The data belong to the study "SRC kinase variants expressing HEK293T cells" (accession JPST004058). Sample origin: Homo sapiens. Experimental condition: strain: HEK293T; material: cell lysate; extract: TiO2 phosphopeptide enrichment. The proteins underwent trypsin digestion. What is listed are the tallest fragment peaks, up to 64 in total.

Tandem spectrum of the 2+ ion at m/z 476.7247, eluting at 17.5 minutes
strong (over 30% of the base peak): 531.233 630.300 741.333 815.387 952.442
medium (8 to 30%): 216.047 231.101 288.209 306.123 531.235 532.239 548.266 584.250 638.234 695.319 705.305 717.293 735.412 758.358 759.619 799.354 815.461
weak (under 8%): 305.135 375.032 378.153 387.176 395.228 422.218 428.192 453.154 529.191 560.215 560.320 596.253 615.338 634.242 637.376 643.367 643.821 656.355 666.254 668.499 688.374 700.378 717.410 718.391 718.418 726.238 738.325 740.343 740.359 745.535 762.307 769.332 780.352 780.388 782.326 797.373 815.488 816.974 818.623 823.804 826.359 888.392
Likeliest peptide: HGQVY(+79.97)LR
Confidence: secure
Precursor mass error: +2.2 ppm | Intensity explained: 49% | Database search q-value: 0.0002
Fragment annotation: y6 815.387; p 952.442; y5-17 741.333; y4 630.300; y3 531.233; y2 288.209; y5 758.358; b3-17 306.123; internal-QVY(+79.97)L 584.250; b3-18 305.135; b4 422.218